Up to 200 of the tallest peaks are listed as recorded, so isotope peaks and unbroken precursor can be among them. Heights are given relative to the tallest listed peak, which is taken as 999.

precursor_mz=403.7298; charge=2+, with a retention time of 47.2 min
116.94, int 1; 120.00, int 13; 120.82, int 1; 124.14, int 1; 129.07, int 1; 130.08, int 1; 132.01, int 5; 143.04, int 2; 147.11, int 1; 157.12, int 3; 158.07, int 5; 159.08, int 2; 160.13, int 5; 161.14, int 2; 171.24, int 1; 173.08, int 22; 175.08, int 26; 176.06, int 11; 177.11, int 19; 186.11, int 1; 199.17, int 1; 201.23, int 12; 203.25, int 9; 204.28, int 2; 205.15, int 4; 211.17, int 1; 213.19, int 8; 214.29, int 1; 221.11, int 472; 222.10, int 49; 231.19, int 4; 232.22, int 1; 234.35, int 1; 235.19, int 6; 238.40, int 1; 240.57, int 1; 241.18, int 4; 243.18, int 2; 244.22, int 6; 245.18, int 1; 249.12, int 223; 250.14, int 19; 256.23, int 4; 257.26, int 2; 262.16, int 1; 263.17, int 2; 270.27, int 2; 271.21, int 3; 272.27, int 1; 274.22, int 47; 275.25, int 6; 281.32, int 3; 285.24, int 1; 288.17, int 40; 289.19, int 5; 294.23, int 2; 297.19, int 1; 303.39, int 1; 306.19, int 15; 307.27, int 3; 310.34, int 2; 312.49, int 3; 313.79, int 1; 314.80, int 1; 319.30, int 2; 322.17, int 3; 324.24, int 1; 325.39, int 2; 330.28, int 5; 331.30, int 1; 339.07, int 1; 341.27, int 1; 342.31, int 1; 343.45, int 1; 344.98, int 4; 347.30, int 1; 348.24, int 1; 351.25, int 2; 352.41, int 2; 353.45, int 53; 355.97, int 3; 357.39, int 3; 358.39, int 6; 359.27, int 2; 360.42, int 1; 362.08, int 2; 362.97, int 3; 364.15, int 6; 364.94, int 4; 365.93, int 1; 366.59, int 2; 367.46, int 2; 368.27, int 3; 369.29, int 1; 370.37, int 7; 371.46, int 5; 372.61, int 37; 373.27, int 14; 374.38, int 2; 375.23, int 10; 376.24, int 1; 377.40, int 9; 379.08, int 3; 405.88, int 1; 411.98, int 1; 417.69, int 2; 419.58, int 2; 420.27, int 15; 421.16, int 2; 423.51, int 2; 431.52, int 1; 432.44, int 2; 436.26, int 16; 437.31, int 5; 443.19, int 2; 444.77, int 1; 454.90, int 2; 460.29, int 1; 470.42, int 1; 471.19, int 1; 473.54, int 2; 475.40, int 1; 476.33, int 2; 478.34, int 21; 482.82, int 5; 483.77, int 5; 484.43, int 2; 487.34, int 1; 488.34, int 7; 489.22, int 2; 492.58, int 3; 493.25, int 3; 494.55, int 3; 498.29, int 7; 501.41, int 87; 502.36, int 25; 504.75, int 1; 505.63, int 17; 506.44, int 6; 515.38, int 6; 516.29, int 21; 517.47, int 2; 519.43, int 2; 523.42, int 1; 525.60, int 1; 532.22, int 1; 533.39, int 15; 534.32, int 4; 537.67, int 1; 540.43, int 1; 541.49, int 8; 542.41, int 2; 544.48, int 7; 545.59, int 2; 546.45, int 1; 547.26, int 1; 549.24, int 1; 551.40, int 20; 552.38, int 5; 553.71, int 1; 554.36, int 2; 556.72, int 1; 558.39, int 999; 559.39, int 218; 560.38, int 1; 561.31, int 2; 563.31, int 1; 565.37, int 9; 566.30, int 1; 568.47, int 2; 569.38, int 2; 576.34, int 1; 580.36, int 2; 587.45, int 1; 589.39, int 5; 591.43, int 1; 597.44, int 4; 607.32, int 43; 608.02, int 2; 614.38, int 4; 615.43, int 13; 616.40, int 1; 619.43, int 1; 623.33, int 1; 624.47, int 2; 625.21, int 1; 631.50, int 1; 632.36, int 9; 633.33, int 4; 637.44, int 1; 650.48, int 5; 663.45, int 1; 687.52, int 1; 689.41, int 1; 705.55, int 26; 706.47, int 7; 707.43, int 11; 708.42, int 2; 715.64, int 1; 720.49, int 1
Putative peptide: TFGNIVR - very strong
Modifications: none
Monoisotopic mass: 805.4446 Da
Mass error: +0.5 ppm
Matched intensity: 73%
Bonds covered: 5 of 6
From protein: Surface lipoprotein (p65, Q5ZZN0)
Protein positions: 422-428
Protein's organism: Mesomycoplasma hyopneumoniae
Precursor neutral mass: 805.445 Da
Order not shown by the fragments: N4-I5
Fragment ions: 175.08 [y1 +R], 274.22 [y2 +V], 501.41 [y4 +NI], 558.39 [y5 +G], 705.55 [y6 +F], 353.45 [y6++], 249.12 [b2 +TF], 288.17 [b3-H2O], 516.29 [b5-NH3], 221.11 [a2], 502.36 [y4 iso1], 517.47 [b5-NH3 iso1], 559.39 [y5 iso1], 706.47 [y6 iso1]

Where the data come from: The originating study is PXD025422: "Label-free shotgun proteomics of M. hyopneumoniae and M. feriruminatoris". Species in the dataset: Mesomycoplasma hyopneumoniae 232 and Mycoplasma feriruminatoris. Sample conditions: strain: 232; material: cells; medium: Hayflick medium without glucose with 0.5% sodium pyruvate; time: 48 h growth. Proteins were subjected to digestion with trypsin. Instrument: LTQ Orbitrap Velos; fragmentation: CID. MS2 resolution: low (0.5 m/z tolerance).